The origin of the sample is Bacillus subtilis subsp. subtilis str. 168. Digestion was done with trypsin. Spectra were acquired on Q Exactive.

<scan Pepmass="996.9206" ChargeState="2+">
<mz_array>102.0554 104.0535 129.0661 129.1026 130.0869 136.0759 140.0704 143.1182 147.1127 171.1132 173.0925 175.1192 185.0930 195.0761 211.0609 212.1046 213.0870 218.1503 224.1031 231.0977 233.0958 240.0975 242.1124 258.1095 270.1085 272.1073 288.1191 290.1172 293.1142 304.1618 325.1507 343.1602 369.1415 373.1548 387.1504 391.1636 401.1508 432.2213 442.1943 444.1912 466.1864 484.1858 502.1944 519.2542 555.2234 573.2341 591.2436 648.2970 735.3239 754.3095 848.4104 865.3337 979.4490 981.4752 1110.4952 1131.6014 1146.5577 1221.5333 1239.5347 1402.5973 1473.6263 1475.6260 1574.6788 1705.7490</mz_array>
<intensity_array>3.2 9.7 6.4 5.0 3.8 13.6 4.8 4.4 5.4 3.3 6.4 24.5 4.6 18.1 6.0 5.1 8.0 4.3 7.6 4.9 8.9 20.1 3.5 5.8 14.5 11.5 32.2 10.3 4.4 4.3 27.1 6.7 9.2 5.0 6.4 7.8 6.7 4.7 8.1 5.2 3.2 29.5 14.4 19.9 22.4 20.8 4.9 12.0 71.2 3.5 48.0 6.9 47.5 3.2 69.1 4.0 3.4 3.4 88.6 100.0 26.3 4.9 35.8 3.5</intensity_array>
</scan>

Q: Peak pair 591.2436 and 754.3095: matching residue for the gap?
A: The gap amounts to 163.0659; the matching residue is tyrosine (Y) at residue mass 163.0633.

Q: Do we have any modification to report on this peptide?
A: Modifications to report: none.

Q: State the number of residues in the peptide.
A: Its length is 17 residues.

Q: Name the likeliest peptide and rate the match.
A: {"ETGMTAYEMMLSESQER": 0.99}

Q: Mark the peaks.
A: {"a1": 102.0554, "Imm-M": 104.0535, "Imm-Y": 136.0759, "int(TA)": 173.0925, "y1": 175.1192, "b2-H2O": 213.0870, "b2": 231.0977, "int(MT)": 233.0958, "int(QE-H2O)": 240.0975, "int(QE)": 258.1095, "b3-H2O": 270.1085, "int(TGM-H2O)": 272.1073, "b3": 288.1191, "int(TGM)": 290.1172, "int(YE)": 293.1142, "y2": 304.1618, "int(TGMT)": 391.1636, "b4-H2O": 401.1508, "y3": 432.2213, "b5-H2O": 502.1944, "y4": 519.2542, "b6-H2O": 573.2341, "b6": 591.2436, "y5": 648.2970, "y6": 735.3239, "b7": 754.3095, "y7": 848.4104, "b8-H2O": 865.3337, "y8": 979.4490, "y9": 1110.4952, "y10-H2O": 1221.5333, "y10": 1239.5347, "y11": 1402.5973, "y12": 1473.6263, "y13": 1574.6788}

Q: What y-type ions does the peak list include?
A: y1, y2, y3, y4, y5, y6, y7, y8, y9, y10, y11, y12 and y13.